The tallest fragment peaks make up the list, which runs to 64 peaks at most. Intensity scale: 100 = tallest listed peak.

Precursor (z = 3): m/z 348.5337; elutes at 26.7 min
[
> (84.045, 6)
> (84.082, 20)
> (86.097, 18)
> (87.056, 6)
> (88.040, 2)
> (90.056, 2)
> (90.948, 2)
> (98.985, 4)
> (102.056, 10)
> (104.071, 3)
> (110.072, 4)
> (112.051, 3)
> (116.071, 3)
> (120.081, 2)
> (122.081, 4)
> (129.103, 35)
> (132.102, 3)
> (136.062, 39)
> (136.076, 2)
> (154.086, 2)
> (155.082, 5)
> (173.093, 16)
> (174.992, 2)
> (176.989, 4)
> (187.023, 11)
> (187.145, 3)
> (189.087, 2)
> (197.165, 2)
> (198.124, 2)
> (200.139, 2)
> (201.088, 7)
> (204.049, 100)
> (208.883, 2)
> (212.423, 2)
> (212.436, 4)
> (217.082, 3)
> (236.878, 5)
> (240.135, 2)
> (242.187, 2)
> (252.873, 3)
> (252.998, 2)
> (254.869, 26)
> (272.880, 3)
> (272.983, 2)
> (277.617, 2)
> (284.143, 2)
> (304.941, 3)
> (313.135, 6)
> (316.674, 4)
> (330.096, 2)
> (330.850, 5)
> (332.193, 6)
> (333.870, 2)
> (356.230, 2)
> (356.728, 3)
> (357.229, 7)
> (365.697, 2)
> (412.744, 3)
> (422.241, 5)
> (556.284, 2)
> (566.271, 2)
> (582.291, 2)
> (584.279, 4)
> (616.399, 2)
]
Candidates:
1. KLNENIKNA, probability 85%
2. something unlisted, probability 15%
Modifications: none; Molecular formula: C44H78N14O15; Calculated mass: 1042.5771 Da; Intensity explained: 17%; Bond coverage: 4 of 8; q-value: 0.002; Protein's organism: Homo sapiens
Matched peaks:
  84.05 immonium E-H2O
  84.08 immonium K-NH3
  86.10 immonium L/I
  87.06 immonium N
  90.06 y1
  102.06 immonium E
  242.19 b2
  332.19 y3
  356.23 b3
  582.29 b5-NH3

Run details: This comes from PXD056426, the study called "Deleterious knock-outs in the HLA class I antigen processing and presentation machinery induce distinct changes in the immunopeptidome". Origin (species): Homo sapiens. Sample details: strain: HAP1; material: cultured cells; extract: HLA class I immunopeptides (W6/32 immunoprecipitation). The experiment did not involve protease digestion of the sample. Peptides were fragmented with HCD and the spectra were recorded on Q Exactive HF.